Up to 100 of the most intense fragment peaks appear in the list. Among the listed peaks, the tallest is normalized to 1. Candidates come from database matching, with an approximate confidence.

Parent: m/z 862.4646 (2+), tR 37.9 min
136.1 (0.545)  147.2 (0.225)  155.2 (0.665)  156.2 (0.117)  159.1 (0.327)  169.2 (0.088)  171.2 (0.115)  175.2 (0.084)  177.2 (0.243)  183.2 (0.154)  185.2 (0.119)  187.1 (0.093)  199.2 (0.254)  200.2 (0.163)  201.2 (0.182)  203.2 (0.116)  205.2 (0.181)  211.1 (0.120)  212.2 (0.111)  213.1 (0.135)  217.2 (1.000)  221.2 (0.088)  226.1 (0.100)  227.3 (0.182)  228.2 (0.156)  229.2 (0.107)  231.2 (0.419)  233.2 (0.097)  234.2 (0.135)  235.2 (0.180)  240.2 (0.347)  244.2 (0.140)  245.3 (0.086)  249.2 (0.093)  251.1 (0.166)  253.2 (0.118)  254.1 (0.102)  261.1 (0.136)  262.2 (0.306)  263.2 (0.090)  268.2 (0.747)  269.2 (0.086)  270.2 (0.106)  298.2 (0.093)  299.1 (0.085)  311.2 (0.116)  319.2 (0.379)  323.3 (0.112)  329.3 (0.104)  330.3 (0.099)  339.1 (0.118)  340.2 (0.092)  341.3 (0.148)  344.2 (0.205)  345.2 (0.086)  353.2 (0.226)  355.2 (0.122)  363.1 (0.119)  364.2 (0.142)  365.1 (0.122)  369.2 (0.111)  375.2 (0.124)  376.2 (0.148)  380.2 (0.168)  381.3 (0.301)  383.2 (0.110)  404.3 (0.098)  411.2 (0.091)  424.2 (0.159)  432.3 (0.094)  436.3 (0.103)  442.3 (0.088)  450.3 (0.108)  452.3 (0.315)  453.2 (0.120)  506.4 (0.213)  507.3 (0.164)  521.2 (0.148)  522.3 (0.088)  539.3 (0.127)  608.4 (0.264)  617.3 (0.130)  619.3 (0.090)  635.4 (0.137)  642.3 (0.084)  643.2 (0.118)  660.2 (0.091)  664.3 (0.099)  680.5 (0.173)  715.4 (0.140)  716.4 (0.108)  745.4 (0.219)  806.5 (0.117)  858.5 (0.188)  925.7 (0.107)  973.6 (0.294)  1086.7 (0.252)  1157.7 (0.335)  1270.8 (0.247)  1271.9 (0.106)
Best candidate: SVPGILALDIHSADTSK
Match confidence: confident
Precursor error: -0.3 ppm
Bonds covered: 13 of 16
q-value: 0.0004
Neutral mass: 1722.915 Da
Order not fixed by the main ion series: S1-V2, P3-G4, D14-T15
Peak labels: 147.2: y1, 159.1: a2, 169.2: b2-H2O, 187.1: b2, 217.2: y2-NH3, 234.2: y2, 323.3: b4-H2O, 341.3: b4, 432.3: y4-H2O, 436.3: b5-H2O, 450.3: y4, 521.2: y5, 608.4: y6, 745.4: y7, 858.5: y8, 973.6: y9, 1086.7: y10, 1157.7: y11, 1270.8: y12, 1271.9: y12 isotope

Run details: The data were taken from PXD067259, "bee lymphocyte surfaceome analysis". Material from Apis mellifera was analysed. The study maps the cell surface proteome (surfaceome) of honey bee hemocytes to catalogue proteins that mediate immune cell interactions. Hemocytes were shaved with trypsin to release surface peptides, which were analysed by shotgun proteomics alongside transcriptomics. Digestion was done with trypsin. For these measurements the instrument was Orbitrap Exploris 240 and fragmentation was done by HCD. Fragment masses are of low resolution, good to about 0.5 m/z.